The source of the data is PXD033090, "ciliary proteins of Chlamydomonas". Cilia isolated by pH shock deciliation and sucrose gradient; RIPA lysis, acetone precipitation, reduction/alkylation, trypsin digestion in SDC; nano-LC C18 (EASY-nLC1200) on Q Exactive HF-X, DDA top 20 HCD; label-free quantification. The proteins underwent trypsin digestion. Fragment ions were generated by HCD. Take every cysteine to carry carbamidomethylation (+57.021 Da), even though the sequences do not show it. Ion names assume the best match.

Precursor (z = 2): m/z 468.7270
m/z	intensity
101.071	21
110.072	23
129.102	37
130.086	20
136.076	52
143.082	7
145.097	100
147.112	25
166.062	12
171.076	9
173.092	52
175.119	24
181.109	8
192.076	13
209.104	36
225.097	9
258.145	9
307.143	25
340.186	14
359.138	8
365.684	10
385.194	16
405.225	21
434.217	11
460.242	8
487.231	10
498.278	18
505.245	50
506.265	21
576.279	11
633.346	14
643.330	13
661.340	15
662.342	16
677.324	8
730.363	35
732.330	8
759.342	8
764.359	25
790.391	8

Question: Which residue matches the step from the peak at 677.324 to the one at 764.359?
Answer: The peaks are 87.035 apart, matching serine (S) with residue mass 87.032.

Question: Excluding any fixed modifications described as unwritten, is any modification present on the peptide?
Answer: Nope.

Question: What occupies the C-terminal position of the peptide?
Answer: Lysine, written K.

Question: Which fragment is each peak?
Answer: 147.112 y1, 307.143 y2, 505.245 y4, 576.279 y5, 677.324 y6, 764.359 y7, 173.092 b2, 129.102 y1-H2O, 130.086 y1-NH3, 487.231 y4-H2O, 145.097 a2, 359.138 int. PTC

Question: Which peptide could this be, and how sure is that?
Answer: TASTAPTCK [99%]

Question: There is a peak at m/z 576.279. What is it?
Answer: The ion y5 gives the peak at m/z 576.279; it corresponds to the last 5 residues (APTCK), charge 1+.

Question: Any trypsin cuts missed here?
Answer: No, none.

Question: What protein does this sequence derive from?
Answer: Uncharacterized protein (CHLRE_09g392867v5, A0A2K3DCH9), residues 2101 to 2109.

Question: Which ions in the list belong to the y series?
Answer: y1, y2, y4, y5, y6 and y7.